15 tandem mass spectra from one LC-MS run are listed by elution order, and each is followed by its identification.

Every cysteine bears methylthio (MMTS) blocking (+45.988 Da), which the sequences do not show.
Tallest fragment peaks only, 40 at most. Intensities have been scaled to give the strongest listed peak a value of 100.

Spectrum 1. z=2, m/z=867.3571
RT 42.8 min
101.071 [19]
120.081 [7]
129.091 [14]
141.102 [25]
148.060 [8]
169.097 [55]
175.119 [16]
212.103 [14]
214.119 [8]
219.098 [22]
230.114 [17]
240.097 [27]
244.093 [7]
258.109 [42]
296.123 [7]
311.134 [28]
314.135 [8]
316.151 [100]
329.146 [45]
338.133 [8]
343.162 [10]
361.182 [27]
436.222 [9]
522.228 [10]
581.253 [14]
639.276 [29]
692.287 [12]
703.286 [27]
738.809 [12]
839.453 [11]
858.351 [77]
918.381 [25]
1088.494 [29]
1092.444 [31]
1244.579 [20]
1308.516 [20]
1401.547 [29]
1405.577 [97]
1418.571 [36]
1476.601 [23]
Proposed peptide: QEAPSESSPEGPAEPAE, carrying a sodium ion in place of a proton (+21.982 Da) at an undetermined site (90%)
Peak assignments: 148.060 y1 | 219.098 y2 | 316.151 y3 | 692.287 y7 | 918.381 y9 | 1092.444 y11 | 1308.516 y13 | 1405.577 y14 | 1476.601 y15 | 258.109 b2 | 329.146 b3 | 1418.571 b14 | 240.097 b2-H2O | 311.134 b3-H2O | 1401.547 b14-NH3 | 101.071 a1 | 230.114 a2 | 858.351 prec-H2O(2+) | 141.102 internal AP-CO | 169.097 internal AP | 296.123 internal PSE-H2O | 314.135 internal PSE

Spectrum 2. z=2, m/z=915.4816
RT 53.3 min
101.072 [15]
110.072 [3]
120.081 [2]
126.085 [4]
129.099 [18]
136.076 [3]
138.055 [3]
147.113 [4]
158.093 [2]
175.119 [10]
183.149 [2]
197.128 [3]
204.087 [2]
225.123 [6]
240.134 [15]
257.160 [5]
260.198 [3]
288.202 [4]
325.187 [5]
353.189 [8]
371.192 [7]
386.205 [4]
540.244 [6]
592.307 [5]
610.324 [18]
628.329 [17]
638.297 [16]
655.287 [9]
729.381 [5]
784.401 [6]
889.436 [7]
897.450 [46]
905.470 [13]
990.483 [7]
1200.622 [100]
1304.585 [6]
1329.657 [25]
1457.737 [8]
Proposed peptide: ELQKEPLTAEEAQSVR picked at isotope +2 (90%)
Peak assignments: 175.119 y1 | 889.436 y8 | 990.483 y9 | 1200.622 y11 | 1329.657 y12 | 729.381 y13(2+) | 371.192 b3 | 628.329 b5 | 158.093 y1-NH3 | 257.160 y2-NH3 | 592.307 y11-NH3(2+) | 784.401 y14-H2O(2+) | 225.123 b2-H2O | 610.324 b5-H2O | 905.470 prec-H2O(2+) | 386.205 internal QKE | 101.072 Imm-Q

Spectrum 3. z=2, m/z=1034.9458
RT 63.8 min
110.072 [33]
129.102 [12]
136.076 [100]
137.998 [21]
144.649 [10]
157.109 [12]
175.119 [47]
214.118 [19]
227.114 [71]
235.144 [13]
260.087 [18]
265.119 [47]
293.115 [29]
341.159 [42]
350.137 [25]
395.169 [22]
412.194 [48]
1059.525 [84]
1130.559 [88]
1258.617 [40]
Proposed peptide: YEGSGDDSGAAGQSLYVANHA (90%)
Peak assignments: 227.114 y2 | 341.159 y3 | 412.194 y4 | 1059.525 y10 | 1130.559 y11 | 1258.617 y13 | 293.115 b2 | 350.137 b3 | 395.169 y4-NH3 | 265.119 a2 | 260.087 internal SGD | 110.072 Imm-H | 136.076 Imm-Y

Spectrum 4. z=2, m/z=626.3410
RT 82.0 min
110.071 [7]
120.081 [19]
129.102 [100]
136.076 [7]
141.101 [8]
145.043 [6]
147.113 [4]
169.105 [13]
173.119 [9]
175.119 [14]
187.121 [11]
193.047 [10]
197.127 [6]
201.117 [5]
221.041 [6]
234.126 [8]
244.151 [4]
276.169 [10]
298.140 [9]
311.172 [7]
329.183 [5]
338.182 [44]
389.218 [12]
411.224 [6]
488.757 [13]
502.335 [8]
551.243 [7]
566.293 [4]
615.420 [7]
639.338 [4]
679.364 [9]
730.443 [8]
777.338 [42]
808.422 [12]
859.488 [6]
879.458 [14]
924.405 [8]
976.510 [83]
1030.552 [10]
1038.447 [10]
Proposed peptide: FKPAELIDYR (99%)
Peak assignments: 175.119 y1 | 338.182 y2 | 566.293 y4 | 808.422 y6 | 879.458 y7 | 976.510 y8 | 488.757 y8(2+) | 276.169 b2 | 298.140 internal PAE | 411.224 internal PAEL | 639.338 internal PAELID | 120.081 Imm-F | 136.076 Imm-Y

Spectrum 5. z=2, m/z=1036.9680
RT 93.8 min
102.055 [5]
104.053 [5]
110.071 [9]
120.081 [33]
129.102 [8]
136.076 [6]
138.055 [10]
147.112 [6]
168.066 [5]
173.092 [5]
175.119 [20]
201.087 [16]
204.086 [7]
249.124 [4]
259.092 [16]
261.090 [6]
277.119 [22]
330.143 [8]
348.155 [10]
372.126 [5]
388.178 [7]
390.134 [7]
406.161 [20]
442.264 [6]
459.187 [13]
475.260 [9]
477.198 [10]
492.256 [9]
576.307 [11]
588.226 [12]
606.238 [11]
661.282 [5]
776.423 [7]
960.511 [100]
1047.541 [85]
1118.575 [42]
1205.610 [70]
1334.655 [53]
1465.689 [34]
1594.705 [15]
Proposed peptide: EAFEEMESASPSSLTSGGVR picked at isotope +2 (99%)
Peak assignments: 175.119 y1 | 475.260 y5 | 576.307 y6 | 776.423 y8 | 960.511 y10 | 1047.541 y11 | 1118.575 y12 | 1205.610 y13 | 1334.655 y14 | 1465.689 y15 | 201.087 b2 | 348.155 b3 | 477.198 b4 | 606.238 b5 | 330.143 b3-H2O | 459.187 b4-H2O | 588.226 b5-H2O | 102.055 a1 | 173.092 a2 | 249.124 internal FE-CO | 259.092 internal EE | 261.090 internal EM | 277.119 internal FE | 390.134 internal EEM | 406.161 internal FEE | 104.053 Imm-M | 120.081 Imm-F

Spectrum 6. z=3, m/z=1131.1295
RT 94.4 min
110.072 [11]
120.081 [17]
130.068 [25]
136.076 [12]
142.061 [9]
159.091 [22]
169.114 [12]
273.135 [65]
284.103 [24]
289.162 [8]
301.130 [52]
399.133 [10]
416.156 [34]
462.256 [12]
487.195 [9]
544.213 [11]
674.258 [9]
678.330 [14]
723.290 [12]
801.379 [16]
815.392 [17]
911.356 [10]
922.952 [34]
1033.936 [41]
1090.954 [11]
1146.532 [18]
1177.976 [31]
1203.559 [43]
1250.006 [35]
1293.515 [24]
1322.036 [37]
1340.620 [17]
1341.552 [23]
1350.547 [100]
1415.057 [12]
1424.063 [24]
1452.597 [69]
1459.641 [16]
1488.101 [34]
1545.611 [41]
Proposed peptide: NWDAGFGGSGSSSNPCSETYHGPYAHSESEVK picked at isotope +1 (99%)
Peak assignments: 462.256 y4 | 678.330 y6 | 815.392 y7 | 1146.532 y10 | 1203.559 y11 | 1340.620 y12 | 1033.936 y18(2+) | 1090.954 y19(2+) | 1177.976 y21(2+) | 1250.006 y23(2+) | 1293.515 y24(2+) | 1322.036 y25(2+) | 1350.547 y26(2+) | 1424.063 y27(2+) | 1452.597 y28(2+) | 1488.101 y29(2+) | 1545.611 y30(2+) | 301.130 b2 | 416.156 b3 | 487.195 b4 | 544.213 b5 | 1341.552 y26-H2O(2+) | 1415.057 y27-H2O(2+) | 284.103 b2-NH3 | 399.133 b3-NH3 | 674.258 b6-NH3 | 273.135 a2 | 110.072 Imm-H | 120.081 Imm-F | 136.076 Imm-Y | 159.091 Imm-W

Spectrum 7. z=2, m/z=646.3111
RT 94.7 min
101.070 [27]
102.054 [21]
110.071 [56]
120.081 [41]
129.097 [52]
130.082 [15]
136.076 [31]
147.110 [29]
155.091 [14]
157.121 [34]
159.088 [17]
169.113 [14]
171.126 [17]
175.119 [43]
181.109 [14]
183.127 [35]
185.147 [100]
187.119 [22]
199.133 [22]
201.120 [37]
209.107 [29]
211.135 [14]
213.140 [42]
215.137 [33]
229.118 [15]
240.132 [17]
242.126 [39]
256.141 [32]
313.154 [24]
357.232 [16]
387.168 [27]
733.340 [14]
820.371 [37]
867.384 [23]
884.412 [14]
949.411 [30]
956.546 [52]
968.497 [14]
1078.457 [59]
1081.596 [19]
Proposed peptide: VLEESGEWWR picked at isotope +1 (99%)
Peak assignments: 175.119 y1 | 733.340 y5 | 820.371 y6 | 949.411 y7 | 1078.457 y8 | 102.054 Imm-E

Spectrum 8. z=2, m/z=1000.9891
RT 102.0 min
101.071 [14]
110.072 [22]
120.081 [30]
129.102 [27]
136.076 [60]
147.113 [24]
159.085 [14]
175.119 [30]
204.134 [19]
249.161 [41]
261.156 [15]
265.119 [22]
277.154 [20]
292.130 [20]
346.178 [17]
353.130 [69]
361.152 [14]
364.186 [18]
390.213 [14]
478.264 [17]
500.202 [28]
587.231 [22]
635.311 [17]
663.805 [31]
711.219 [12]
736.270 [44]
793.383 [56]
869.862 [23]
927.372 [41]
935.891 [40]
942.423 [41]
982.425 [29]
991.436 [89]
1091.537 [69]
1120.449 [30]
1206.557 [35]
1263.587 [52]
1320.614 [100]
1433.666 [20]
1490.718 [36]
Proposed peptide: IYSFGLGGN[Deamidated]GQLGTGTTSNR (98%)
Peak assignments: 175.119 y1 | 635.311 y6 | 793.383 y8 | 1091.537 y11 | 1206.557 y12 | 1263.587 y13 | 1320.614 y14 | 1490.718 y16 | 277.154 b2 | 364.186 b3 | 346.178 b3-H2O | 249.161 a2 | 292.130 internal SFG | 101.071 Imm-Q | 120.081 Imm-F | 136.076 Imm-Y

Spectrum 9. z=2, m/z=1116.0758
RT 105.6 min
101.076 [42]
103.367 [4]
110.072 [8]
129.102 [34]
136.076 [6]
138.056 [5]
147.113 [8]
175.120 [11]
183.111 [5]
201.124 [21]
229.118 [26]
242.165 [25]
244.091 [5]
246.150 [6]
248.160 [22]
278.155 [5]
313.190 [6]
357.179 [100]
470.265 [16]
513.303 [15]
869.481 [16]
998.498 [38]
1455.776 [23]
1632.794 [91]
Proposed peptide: DLQIKPGETLEVIQSTDDTK picked at isotope +1 (90%)
Peak assignments: 147.113 y1 | 248.160 y2 | 1632.794 y15 | 229.118 b2 | 357.179 b3 | 470.265 b4 | 129.102 y1-H2O | 201.124 a2

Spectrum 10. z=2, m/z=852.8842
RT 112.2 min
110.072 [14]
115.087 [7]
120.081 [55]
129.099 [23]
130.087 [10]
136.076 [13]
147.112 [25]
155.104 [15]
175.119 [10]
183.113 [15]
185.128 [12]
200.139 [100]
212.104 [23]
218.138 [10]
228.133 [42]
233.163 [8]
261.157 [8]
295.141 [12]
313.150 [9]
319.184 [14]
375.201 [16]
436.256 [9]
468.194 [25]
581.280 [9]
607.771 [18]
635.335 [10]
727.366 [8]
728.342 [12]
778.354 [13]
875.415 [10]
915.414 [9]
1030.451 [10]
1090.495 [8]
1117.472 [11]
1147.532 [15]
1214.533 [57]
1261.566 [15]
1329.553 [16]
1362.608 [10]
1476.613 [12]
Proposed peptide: NLFDPSDSDNYAAFK picked at isotope +1 (99%)
Peak assignments: 147.112 y1 | 436.256 y4 | 915.414 y8 | 1030.451 y9 | 1117.472 y10 | 1214.533 y11 | 607.771 y11(2+) | 1329.553 y12 | 1476.613 y13 | 228.133 b2 | 375.201 b3 | 130.087 y1-NH3 | 200.139 a2 | 233.163 internal LF-CO | 261.157 internal LF | 120.081 Imm-F | 136.076 Imm-Y

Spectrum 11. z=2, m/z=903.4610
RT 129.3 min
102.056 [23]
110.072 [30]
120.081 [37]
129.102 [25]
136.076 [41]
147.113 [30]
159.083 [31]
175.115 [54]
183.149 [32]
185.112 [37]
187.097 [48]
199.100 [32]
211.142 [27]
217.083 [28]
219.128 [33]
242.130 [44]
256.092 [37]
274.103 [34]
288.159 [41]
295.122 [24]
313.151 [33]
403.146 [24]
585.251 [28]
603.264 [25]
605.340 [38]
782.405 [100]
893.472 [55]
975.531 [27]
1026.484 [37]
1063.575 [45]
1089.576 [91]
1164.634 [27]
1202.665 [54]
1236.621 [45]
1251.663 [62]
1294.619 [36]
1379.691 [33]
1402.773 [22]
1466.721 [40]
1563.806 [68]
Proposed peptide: DTGESLINSETIADVIK picked at isotope +1 (90%)
Peak assignments: 147.113 y1 | 975.531 y9 | 1089.576 y10 | 1202.665 y11 | 1402.773 y13 | 217.083 b2 | 274.103 b3 | 403.146 b4 | 603.264 b6 | 129.102 y1-H2O | 256.092 b3-H2O | 585.251 b6-H2O | 102.056 Imm-E

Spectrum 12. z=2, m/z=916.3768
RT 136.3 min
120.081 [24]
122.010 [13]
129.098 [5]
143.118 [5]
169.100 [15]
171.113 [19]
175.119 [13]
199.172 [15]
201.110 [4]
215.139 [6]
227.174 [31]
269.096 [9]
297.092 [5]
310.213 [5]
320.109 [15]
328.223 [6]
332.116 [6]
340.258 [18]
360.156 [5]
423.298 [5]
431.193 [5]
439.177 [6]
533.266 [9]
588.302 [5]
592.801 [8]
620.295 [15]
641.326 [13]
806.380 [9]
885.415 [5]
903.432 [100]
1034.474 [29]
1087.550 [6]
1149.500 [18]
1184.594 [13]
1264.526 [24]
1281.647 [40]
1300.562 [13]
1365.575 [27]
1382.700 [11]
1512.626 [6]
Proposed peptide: LGCFTDDMPWSGTAER (99%)
Peak assignments: 175.119 y1 | 533.266 y5 | 620.295 y6 | 806.380 y7 | 903.432 y8 | 1034.474 y9 | 1149.500 y10 | 1264.526 y11 | 1365.575 y12 | 171.113 b2 | 320.109 b3 | 885.415 y8-H2O | 143.118 a2 | 120.081 Imm-F

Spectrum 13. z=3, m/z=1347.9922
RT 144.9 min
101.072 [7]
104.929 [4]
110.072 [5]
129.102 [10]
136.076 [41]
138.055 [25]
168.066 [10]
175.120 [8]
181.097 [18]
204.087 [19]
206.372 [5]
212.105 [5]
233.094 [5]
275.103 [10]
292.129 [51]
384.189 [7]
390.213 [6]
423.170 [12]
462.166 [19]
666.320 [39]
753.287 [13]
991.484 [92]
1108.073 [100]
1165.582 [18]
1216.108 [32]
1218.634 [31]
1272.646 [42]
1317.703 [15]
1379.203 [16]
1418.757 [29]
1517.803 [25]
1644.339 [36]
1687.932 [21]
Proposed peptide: YQMTGGDPTGQFTILTDPNSNDGLVTVVKPIDFETNR picked at isotope +1 (90%)
Peak assignments: 175.120 y1 | 390.213 y3 | 666.320 y5 | 991.484 y8 | 1218.634 y10 | 1317.703 y11 | 1418.757 y12 | 1687.932 y15 | 1108.073 y20(2+) | 1165.582 y21(2+) | 1216.108 y22(2+) | 1272.646 y23(2+) | 292.129 b2 | 423.170 b3 | 753.287 b7 | 275.103 b2-NH3 | 212.105 internal PN | 233.094 internal MT | 384.189 internal PTGQ | 101.072 Imm-Q | 136.076 Imm-Y

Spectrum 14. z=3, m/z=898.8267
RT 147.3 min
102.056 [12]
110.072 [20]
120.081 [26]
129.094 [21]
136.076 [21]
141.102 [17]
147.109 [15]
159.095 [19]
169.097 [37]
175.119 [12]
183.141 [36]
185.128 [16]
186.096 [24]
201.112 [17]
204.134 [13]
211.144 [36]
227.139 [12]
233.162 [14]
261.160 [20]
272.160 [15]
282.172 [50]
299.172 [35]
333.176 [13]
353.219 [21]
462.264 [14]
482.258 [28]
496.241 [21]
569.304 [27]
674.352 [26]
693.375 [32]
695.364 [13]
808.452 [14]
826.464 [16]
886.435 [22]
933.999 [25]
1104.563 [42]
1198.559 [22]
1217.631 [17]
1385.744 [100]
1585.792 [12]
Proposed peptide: QGIVDLSLPLAAEPALGTYTIHVEGK picked at isotope +2 (90%)
Peak assignments: 204.134 y2 | 333.176 y3 | 569.304 y5 | 1104.563 y10 | 1217.631 y11 | 1385.744 y13 | 693.375 y13(2+) | 933.999 y18(2+) | 299.172 b3 | 826.464 b8 | 496.241 b5-NH3 | 695.364 b7-H2O | 808.452 b8-H2O | 141.102 internal PA-CO | 169.097 internal PA | 185.128 internal LA | 211.144 internal LP | 272.160 internal LGT | 353.219 internal PLAA | 482.258 internal PLAAE | 102.056 Imm-E | 110.072 Imm-H | 136.076 Imm-Y

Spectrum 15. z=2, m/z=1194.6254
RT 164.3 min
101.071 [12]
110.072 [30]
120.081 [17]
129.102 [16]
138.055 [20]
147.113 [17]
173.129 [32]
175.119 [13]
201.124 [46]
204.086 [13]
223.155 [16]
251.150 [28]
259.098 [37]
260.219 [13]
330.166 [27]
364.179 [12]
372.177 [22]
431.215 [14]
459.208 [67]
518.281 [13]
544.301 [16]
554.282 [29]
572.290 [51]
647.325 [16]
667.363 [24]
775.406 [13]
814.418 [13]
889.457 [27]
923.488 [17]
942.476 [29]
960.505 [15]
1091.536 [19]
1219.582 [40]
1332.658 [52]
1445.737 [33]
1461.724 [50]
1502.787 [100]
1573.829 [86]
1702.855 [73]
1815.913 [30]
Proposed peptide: TVEELLEAGLIQMANKEEELK picked at isotope +1 (99%)
Peak assignments: 147.113 y1 | 518.281 y4 | 647.325 y5 | 775.406 y6 | 889.457 y7 | 960.505 y8 | 1091.536 y9 | 1219.582 y10 | 1332.658 y11 | 1502.787 y13 | 1573.829 y14 | 1702.855 y15 | 201.124 b2 | 330.166 b3 | 459.208 b4 | 572.290 b5 | 814.418 b7 | 942.476 b9 | 129.102 y1-H2O | 554.282 b5-H2O | 667.363 b6-H2O | 173.129 a2 | 431.215 a4 | 544.301 a5 | 372.177 internal EEL | 101.071 Imm-Q

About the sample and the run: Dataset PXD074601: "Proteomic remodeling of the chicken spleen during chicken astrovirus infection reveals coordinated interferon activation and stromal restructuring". The biological source of the sample is Gallus gallus. The study asks how chicken astrovirus infection, linked to white chick syndrome, changes the spleen proteome. Twenty-one-day-old specific-pathogen-free White Leghorn chickens were orally infected with the virus or given PBS, and spleens taken 4 days later were compared by label-free quantitative proteomics and integrated with earlier RNA-seq data. Experimental condition: strain: specific-pathogen-free White Leghorn; material: spleen; time: 4 days post-infection. Peptides were produced with trypsin as the protease. Instrument = Q Exactive.